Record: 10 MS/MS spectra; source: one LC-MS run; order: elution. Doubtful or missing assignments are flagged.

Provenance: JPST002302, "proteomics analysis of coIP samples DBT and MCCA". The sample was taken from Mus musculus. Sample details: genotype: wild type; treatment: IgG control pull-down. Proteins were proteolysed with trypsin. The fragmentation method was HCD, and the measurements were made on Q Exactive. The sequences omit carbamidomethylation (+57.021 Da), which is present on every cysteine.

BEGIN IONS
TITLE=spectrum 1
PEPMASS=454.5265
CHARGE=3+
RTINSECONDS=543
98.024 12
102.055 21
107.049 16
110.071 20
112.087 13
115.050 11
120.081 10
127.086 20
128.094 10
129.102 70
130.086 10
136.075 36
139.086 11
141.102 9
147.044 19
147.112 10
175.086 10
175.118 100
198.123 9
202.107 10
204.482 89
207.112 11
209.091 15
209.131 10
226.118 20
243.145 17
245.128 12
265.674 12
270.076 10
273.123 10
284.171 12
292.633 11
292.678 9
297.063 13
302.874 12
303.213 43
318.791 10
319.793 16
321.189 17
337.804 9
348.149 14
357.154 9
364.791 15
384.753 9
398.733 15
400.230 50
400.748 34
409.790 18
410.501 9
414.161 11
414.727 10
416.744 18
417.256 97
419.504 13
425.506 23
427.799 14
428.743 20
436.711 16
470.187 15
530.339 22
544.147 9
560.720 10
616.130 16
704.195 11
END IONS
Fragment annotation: 102.055 -> imm E | 112.087 -> imm R-NH3 | 136.075 -> imm Y | 175.118 -> y1+ | 209.131 -> y3++ | 226.118 -> b2-NH3+ | 243.145 -> b2+ | 265.674 -> y4++ | 303.213 -> y2+ | 321.189 -> y5-H2O++ | 400.230 -> y3-NH3+ | 414.161 -> y6++ | 417.256 -> y3+ | 530.339 -> y4+
Assignment: NKYEDEINKR with an iron(III) ion in place of three protons (+52.911 Da); the site is not settled
Confidence: high, 90%

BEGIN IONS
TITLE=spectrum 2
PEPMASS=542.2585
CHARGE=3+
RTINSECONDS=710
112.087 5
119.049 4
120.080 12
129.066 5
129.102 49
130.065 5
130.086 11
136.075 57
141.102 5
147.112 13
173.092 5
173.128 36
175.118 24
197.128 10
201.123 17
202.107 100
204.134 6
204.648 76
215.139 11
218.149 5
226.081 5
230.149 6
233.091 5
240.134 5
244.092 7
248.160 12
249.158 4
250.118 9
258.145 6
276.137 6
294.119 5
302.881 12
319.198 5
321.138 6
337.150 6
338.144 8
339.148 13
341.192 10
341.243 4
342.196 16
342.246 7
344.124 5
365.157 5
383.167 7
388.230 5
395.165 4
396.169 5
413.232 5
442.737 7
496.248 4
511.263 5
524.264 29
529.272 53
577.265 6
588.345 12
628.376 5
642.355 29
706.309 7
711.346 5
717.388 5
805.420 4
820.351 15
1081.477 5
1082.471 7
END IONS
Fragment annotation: 129.102 -> y1-H2O+ | 130.086 -> y1-NH3+ | 136.075 -> imm Y | 147.112 -> y1+ | 201.123 -> y2-NH3+ | 218.149 -> y2+ | 276.137 -> b2+ | 319.198 -> y3+ | 383.167 -> int GH(ox)TA | 511.263 -> y5-H2O+ | 529.272 -> y5+ | 577.265 -> b5+ | 642.355 -> y6+ | 706.309 -> b6+ | 805.420 -> y7+ | 820.351 -> b7+
Assignment: M(ox)KETAENYLGH(ox)TAK
Confidence: moderate, 75%

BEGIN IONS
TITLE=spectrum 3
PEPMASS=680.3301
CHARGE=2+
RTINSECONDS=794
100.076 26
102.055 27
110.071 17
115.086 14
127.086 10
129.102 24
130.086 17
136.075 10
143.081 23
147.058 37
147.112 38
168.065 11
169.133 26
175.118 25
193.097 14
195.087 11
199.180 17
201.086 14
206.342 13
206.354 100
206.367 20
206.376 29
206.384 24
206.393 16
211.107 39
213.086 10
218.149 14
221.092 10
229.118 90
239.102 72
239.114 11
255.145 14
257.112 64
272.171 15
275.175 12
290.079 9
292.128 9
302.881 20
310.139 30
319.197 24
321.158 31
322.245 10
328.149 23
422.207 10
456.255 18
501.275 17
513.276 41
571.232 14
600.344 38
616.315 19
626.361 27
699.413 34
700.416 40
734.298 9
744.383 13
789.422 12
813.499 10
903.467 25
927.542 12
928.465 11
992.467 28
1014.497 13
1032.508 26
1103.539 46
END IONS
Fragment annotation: 102.055 -> imm E | 110.071 -> imm H | 129.102 -> y1-H2O+ | 130.086 -> y1-NH3+ | 136.075 -> imm Y | 147.112 -> y1+ | 195.087 -> int GH | 201.086 -> int AE | 218.149 -> y2+ | 229.118 -> a2+ | 239.102 -> b2-H2O+ | 239.114 -> int HT | 257.112 -> b2+ | 310.139 -> b3-H2O+ | 319.197 -> y3+ | 328.149 -> b3+ | 456.255 -> y4+ | 513.276 -> y5+ | 571.232 -> b5+ | 626.361 -> y6+ | 734.298 -> b6+ | 789.422 -> y7+ | 903.467 -> y8+ | 1014.497 -> y9-H2O+ | 1032.508 -> y9+ | 1103.539 -> y10+
Assignment: (+26)-ETAENYLGHTAK
Confidence: high, 85%

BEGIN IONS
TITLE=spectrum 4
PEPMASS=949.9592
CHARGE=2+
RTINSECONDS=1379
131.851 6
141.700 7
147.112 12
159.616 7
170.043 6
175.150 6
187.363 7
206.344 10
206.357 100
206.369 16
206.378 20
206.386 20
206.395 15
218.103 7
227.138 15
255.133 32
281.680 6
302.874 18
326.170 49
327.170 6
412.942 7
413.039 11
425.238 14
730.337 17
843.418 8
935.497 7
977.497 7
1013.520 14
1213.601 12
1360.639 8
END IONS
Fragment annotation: 147.112 -> y1+ | 227.138 -> a2+ | 255.133 -> b2+ | 326.170 -> b3+ | 425.238 -> b4+ | 730.337 -> y6+ | 843.418 -> y7+ | 1013.520 -> y9+ | 1213.601 -> y11+ | 1360.639 -> y12+
Assignment: (+26)-VEAVNM(ox)AEGIIHDTETK
Confidence: high, 90%

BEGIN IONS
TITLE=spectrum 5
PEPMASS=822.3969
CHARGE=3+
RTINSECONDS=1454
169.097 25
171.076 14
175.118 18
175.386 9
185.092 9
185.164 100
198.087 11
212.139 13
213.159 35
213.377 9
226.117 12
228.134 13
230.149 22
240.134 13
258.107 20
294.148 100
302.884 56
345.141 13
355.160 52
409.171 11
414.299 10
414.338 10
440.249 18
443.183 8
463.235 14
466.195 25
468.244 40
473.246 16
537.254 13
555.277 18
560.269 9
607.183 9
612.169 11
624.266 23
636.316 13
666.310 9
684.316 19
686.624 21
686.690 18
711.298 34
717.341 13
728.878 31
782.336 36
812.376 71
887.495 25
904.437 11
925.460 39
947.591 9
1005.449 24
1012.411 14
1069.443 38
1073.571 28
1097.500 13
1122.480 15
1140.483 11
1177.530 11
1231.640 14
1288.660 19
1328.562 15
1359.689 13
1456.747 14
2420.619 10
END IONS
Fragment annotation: 185.164 -> a2+ | 213.159 -> b2+ | 230.149 -> y2-CH4SO+ | 240.134 -> int PAA | 258.107 -> int AAD | 294.148 -> y2+ | 345.141 -> int SEQ | 355.160 -> int PAAD | 409.171 -> y3+ | 466.195 -> y4+ | 468.244 -> int PAADL | 555.277 -> int PAADLS | 560.269 -> y6-CH4SO+ | 624.266 -> y6+ | 711.298 -> y7+ | 782.336 -> y8+ | 1005.449 -> y11-CH4SO+ | 1069.443 -> y11+ | 1122.480 -> y12-H2O+ | 1140.483 -> y12+ | 1177.530 -> y13-CH4SO+ | 1328.562 -> y14+
Assignment: VIPAADLSEQISTAGTEASGTGN(deam)M(ox)K
Confidence: high, 90%

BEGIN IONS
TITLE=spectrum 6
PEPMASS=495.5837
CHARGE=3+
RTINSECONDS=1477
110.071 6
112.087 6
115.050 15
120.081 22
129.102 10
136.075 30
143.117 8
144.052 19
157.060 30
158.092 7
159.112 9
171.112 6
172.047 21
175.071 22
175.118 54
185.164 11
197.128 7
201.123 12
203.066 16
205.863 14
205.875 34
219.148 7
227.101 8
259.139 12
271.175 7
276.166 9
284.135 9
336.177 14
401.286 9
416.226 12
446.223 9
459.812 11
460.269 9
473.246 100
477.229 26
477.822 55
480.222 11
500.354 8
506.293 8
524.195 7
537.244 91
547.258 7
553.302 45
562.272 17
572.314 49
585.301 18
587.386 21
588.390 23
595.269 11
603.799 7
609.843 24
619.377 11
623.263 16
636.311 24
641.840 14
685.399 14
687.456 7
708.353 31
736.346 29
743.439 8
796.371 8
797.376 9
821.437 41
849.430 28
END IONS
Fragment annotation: 112.087 -> imm R-NH3 | 158.092 -> y1-NH3+ | 175.071 -> a2+ | 175.118 -> y1+ | 203.066 -> b2+ | 259.139 -> y2-NH3+ | 276.166 -> y2+ | 416.226 -> y4-CH4SO+ | 473.246 -> y5-CH4SO+ | 480.222 -> y4+ | 524.195 -> b5+ | 537.244 -> y5+ | 553.302 -> y11-CH4SO++ | 572.314 -> y6-CH4SO+ | 585.301 -> y11++ | 595.269 -> a6+ | 609.843 -> y12-CH4SO++ | 623.263 -> b6+ | 636.311 -> y6+ | 641.840 -> y12++ | 685.399 -> y7-CH4SO+ | 708.353 -> a7+ | 736.346 -> b7+ | 821.437 -> a8+ | 849.430 -> b8+
Assignment: SDIGEVILVGGM(ox)TR and a sodium ion in place of a proton (+21.982 Da), position not fixed by the fragments
Confidence: high, 90%

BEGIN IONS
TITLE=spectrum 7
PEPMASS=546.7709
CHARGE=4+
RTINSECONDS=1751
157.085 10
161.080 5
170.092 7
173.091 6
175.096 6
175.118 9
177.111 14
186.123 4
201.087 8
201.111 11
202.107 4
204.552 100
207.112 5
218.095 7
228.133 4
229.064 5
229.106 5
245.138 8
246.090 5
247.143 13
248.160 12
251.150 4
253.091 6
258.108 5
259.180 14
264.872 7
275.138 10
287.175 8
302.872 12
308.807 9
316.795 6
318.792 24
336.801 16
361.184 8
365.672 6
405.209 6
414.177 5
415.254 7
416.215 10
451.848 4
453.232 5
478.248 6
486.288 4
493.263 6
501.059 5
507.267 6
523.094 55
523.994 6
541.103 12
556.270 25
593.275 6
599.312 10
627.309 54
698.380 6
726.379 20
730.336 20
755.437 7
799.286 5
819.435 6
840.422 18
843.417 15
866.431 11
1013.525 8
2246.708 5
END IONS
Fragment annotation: 248.160 -> y2+ | 258.108 -> int AEG | 365.672 -> y6++ | 405.209 -> y11+++ | 478.248 -> y4+ | 507.267 -> y9++ | 556.270 -> b4+ | 593.275 -> y5+ | 599.312 -> a5+ | 627.309 -> b5+ | 698.380 -> a6+ | 726.379 -> b6+ | 730.336 -> y6+ | 840.422 -> b7+ | 843.417 -> y7+ | 1013.525 -> y9+
Assignment: (ac)-ERVEAVNMAEGIIHDTETK
Confidence: moderate, 80%

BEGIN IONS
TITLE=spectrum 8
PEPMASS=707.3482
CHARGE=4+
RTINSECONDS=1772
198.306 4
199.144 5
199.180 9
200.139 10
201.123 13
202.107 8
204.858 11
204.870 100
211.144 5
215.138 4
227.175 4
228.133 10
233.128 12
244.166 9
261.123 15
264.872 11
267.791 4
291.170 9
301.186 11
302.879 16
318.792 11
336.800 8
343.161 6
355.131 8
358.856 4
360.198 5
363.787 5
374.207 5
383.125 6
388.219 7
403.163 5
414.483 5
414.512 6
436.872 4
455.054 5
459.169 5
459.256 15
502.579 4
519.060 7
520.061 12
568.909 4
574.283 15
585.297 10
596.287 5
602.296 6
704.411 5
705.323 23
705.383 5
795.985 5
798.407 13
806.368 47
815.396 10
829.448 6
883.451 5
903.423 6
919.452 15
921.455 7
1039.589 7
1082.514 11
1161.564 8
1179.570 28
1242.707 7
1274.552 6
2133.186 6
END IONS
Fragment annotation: 200.139 -> b2+ | 244.166 -> y2+ | 301.186 -> y3+ | 343.161 -> int DIN | 374.207 -> int LPY | 388.219 -> y4+ | 403.163 -> int CEL | 459.256 -> y5+ | 574.283 -> y6+ | 596.287 -> b11++ | 602.296 -> b5+ | 705.323 -> y7+ | 806.368 -> y8+ | 815.396 -> b15-NH3++ | 919.452 -> y9+ | 1082.514 -> y10+ | 1161.564 -> y11-H2O+ | 1179.570 -> y11+
Assignment: AKCELSSSVQTDINLPYLTMDASGPK with an M+1 precursor
Confidence: very high, 98%

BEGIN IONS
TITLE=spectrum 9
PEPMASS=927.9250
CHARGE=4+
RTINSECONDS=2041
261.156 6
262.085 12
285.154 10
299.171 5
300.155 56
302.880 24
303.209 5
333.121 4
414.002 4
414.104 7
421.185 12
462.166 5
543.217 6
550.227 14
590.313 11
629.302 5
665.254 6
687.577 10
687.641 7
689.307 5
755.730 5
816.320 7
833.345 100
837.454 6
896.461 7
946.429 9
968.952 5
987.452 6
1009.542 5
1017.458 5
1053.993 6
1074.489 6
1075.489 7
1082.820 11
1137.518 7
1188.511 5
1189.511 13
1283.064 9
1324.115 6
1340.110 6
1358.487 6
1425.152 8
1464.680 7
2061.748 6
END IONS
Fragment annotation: 261.156 -> y2+ | 262.085 -> int NM(ox) | 285.154 -> int AVN | 300.155 -> b3+ | 333.121 -> int NM(ox)A | 421.185 -> y3+ | 462.166 -> int NM(ox)AE | 550.227 -> y4+ | 665.254 -> y5+ | 816.320 -> y7-NH3+ | 833.345 -> y7+ | 946.429 -> y8+ | 1074.489 -> y9+ | 1075.489 -> y9+ iso1 | 1189.511 -> y10+ | 1283.064 -> y21++ | 1464.680 -> y12+
Assignment: VEAVNM(ox)AEGIIHDTETKMEEFKDQLPADECNK with an M+1 precursor
Confidence: low, 60%
Not ruled out: VEAVN(deam)M(ox)AEGIIHDTETKMEEFKDQLPADECNK, very low, 15%; VEAVNMAEGIIHDTETKM(ox)EEFKDQLPADECNK with an M+1 precursor, very low, 10%

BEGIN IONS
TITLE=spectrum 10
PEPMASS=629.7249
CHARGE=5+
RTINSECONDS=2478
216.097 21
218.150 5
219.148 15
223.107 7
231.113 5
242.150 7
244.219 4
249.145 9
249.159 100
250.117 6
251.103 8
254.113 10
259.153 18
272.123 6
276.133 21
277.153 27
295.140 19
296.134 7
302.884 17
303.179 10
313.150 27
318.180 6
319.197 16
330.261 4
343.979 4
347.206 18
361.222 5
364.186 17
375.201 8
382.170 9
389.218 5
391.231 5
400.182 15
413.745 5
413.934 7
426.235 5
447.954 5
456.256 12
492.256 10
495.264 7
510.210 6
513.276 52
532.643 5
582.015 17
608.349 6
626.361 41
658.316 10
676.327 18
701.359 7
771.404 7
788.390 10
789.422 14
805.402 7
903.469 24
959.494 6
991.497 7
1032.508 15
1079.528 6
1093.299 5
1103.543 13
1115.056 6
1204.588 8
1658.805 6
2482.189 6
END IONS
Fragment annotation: 216.097 -> int SQ | 218.150 -> y2+ | 223.107 -> int YS-CO | 242.150 -> int QI | 249.159 -> a2+ | 251.103 -> int YS | 254.113 -> int SPS-H2O | 272.123 -> int SPS | 276.133 -> int GAF | 277.153 -> b2+ | 295.140 -> int PSQ-H2O | 296.134 -> int GHT | 313.150 -> int PSQ | 318.180 -> int AFV | 319.197 -> y3+ | 364.186 -> b3+ | 375.201 -> int GAFV | 389.218 -> int IGAF | 400.182 -> int SPSQ | 426.235 -> int PSQI | 456.256 -> y4+ | 495.264 -> y5-H2O+ | 513.276 -> y5+ | 608.349 -> y6-H2O+ | 626.361 -> y6+ | 658.316 -> b6-H2O+ | 676.327 -> b6+ | 771.404 -> b7-H2O+ | 903.469 -> y8+ | 1032.508 -> y9+ | 1103.543 -> y10+ | 1204.588 -> y11+
Assignment: LYSPSQIGAFVLMKM(ox)KETAENYLGHTAK with an M+1 precursor
Confidence: low, 55%
Not ruled out: LYSPSQIGAFVLM(ox)KMKETAENYLGHTAK with an M+1 precursor, very low, 35%